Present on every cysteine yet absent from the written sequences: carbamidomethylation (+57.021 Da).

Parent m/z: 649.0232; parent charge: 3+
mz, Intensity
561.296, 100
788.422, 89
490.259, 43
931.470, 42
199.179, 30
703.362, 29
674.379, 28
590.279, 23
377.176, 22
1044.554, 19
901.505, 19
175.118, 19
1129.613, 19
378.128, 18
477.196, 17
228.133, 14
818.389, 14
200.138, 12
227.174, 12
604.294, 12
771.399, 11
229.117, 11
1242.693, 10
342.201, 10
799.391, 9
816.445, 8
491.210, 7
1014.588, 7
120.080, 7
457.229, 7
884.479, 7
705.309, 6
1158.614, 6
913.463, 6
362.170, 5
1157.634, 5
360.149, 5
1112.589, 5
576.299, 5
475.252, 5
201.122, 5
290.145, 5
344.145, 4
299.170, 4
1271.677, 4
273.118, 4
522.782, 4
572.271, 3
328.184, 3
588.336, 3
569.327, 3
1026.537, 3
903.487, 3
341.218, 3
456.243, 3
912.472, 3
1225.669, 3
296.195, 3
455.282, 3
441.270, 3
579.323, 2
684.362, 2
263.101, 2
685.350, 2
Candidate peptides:
- IIDDFVIDLINIALSDR (very high, 99%)
PTMs: none; Monoisotopic mass: 1944.0568 Da; Precursor error: -4.6 ppm; Backbone bonds with an ion: 15 of 16; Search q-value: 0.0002; Observed mass: 1944.048 Da; Order taken from the database: none
Annotation: 561.296: y(5), 788.422: y(7), 490.259: y(4), 931.470: b(8), 199.179: a(2), 703.362: b(6), 674.379: y(6), 377.176: y(3), 1044.554: b(9), 901.505: y(8), 175.118: y(1), 1129.613: y(10), 378.128: internal DDF, 477.196: internal DDFV, 228.133: internal IN, 200.138: internal IN-CO, 227.174: b(2), 604.294: b(5), 771.399: y(7)-NH3, 229.117: internal ID, 1242.693: y(11), 342.201: b(3), 816.445: b(7), 491.210: internal IDDF, 1014.588: y(9), 120.080: imm. F, 457.229: b(4), 884.479: y(8)-NH3, 913.463: b(8)-H2O, 362.170: internal DFV, 1157.634: b(10), 360.149: y(3)-NH3, 1112.589: y(10)-NH3, 576.299: a(5), 475.252: internal DFVI, 201.122: internal LS, 290.145: y(2), 344.145: internal IDD, 299.170: internal NIA, 1271.677: b(11), 273.118: y(2)-NH3, 328.184: internal VID, 1026.537: b(9)-H2O, 341.218: internal LIN, 456.243: internal DLIN, 1225.669: y(11)-NH3, 455.282: internal IDLI, 441.270: internal VIDL, 263.101: internal DF, 685.350: b(6)-H2O

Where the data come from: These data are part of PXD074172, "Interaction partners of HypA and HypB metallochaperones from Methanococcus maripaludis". The sample under study is from Methanococcus maripaludis. Sample conditions: material: Strep-Tactin affinity-purified protein complexes. The peptides come from proteins digested with trypsin. What were the spectra measured on? Orbitrap Fusion Lumos.